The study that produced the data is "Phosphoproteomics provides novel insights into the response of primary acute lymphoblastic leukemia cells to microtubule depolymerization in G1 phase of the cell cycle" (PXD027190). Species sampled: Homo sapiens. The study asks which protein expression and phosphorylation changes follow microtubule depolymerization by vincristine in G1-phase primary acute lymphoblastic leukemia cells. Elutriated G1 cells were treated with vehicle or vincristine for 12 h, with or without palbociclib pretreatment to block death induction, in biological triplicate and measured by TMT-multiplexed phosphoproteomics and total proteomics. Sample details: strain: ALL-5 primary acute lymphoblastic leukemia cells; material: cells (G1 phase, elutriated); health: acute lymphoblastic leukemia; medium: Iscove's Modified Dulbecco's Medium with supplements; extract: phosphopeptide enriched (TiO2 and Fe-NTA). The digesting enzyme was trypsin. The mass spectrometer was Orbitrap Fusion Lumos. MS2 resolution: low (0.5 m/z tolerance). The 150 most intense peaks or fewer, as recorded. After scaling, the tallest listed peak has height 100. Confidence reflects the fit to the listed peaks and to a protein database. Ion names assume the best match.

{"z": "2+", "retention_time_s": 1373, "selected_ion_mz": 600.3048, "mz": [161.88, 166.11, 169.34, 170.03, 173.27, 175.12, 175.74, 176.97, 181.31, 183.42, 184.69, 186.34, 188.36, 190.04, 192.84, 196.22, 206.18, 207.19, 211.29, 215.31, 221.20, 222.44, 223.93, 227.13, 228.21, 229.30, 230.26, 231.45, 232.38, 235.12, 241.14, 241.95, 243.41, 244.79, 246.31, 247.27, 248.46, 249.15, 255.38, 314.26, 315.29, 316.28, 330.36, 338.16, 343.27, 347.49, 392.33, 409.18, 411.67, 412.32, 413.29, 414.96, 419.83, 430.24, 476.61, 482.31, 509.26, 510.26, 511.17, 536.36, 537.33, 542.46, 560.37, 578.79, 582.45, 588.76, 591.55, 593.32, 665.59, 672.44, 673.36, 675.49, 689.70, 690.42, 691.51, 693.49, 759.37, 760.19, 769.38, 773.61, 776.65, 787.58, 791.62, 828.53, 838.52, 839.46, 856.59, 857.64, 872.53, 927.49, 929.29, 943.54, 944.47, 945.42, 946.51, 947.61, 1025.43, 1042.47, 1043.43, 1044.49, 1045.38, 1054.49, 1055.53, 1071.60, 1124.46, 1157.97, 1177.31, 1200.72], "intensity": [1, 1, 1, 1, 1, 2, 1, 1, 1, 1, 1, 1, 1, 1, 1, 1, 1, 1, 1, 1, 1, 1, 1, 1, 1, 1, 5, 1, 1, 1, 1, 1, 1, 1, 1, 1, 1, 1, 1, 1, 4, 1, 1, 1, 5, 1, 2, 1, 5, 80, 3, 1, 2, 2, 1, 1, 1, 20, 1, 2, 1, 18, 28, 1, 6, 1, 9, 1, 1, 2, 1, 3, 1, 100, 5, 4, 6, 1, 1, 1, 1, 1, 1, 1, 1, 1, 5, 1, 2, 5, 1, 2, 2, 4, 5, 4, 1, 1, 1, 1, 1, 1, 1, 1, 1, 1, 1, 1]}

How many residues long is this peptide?
Length: 8 residues.

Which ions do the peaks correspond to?
- y6, 690.42
- b1 +(tmt)-I, 343.27
- b2 +S(ph), 510.26
- y6-H2O, 672.44
- y7-H3PO4, 759.37
- b2-H3PO4, 412.32
- b5-H3PO4, 693.49
- b6-H3PO4, 856.59
- b7-H3PO4, 927.49
- a1, 315.29
- precursor-H2O²⁺, 591.55
- b2-H3PO4 iso1, 413.29
- b2 iso1, 511.17
- y6-H2O iso1, 673.36
- y6 iso1, 691.51
- y7-H3PO4 iso1, 760.19
- b6-H3PO4 iso1, 857.64

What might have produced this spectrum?
(tmt)-IS(ph)PPSYAR
Probability correct: 99%

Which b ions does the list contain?
b1 and b2.

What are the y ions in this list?
y6.